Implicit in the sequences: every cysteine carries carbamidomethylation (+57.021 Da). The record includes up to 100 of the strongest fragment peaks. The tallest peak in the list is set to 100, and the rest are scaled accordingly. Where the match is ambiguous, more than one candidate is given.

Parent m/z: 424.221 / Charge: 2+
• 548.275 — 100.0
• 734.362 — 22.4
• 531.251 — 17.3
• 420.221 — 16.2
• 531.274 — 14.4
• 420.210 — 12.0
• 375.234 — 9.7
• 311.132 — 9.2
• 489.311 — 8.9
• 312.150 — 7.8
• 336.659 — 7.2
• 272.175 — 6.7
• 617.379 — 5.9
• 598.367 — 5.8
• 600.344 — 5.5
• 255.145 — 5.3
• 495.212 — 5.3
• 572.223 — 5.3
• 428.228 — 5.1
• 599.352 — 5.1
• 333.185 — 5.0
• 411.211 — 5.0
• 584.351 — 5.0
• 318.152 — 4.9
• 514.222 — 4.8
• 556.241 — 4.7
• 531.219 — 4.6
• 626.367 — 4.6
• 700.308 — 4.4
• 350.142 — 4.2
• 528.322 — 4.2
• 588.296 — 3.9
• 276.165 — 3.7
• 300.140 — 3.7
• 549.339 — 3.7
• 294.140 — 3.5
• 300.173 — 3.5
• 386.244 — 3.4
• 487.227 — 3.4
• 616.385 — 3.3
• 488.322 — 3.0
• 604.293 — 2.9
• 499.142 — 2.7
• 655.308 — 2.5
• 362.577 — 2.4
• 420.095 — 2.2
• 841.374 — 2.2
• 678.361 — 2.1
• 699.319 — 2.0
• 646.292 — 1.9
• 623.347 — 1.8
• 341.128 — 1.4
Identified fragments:
  333.185 y3 +TGR
  420.221 y4 +S
  548.275 y5 +Q
  734.362 y6 +W
  300.173 b2 +LW
  428.228 b3 +Q
  531.251 y5-NH3
  411.211 b3-NH3
  655.308 b6-H2O
  272.175 a2
Suggested sequence: LWQSTGR (0.90)
Mods: none
Matched intensity: 48%
Bonds covered: 4 of 6
Protein's organism: Flavobacterium johnsoniae
Observed mass: 846.427 Da

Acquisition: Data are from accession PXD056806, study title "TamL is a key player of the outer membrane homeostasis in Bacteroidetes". The sample originates from Flavobacterium johnsoniae. The sample was digested using trypsin. Instrument for these spectra: timsTOF Pro.